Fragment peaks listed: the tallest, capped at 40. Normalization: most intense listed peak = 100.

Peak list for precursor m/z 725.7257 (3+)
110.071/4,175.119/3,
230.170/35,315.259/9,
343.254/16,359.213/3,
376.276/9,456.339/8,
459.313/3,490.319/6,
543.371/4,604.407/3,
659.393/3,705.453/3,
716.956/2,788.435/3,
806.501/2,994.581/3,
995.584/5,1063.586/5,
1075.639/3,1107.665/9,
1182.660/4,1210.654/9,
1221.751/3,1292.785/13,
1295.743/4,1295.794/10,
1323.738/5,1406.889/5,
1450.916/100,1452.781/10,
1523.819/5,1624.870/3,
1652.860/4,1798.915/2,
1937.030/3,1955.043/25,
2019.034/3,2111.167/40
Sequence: (+229.16)-EMSK(+229.16)EFIEAEM(+15.99)K(+229.16)
Probability: 90%
Mods: a TMT 6/10/11-plex tag on the N-terminus, a TMT 6/10/11-plex tag on K4, oxidation on M11 and a TMT 6/10/11-plex tag on K12; Molecular formula: C87[13C]12H162N17[15N]3O29S2; Monoisotopic mass: 2174.1572 Da; Share of listed intensity explained: 27%; Precursor neutral mass: 2174.155 Da; Residues the ladder does not order: M2-E5
Fragment matches: {"230.170": "cleaved tag", "359.213": "b1", "376.276": "y1", "459.313": "y2-CH4SO", "659.393": "y4-CH4SO", "788.435": "y5-CH4SO", "1063.586": "b5", "1182.660": "a6", "1210.654": "b6", "1295.743": "a7", "1323.738": "b7", "1452.781": "b8", "1523.819": "b9", "1624.870": "a10", "1652.860": "b10"}

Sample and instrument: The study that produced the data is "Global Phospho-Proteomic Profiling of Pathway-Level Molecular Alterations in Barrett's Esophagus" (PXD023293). Sampled organism(s): Homo sapiens. The sample: material: esophageal biopsy; multiplexed: Barrett's esophagus, paired adjacent normal and non-Barrett's control biopsies. The protease used was trypsin. Recorded on Q Exactive HF-X. Note that fragments of known charge are reported as if singly charged.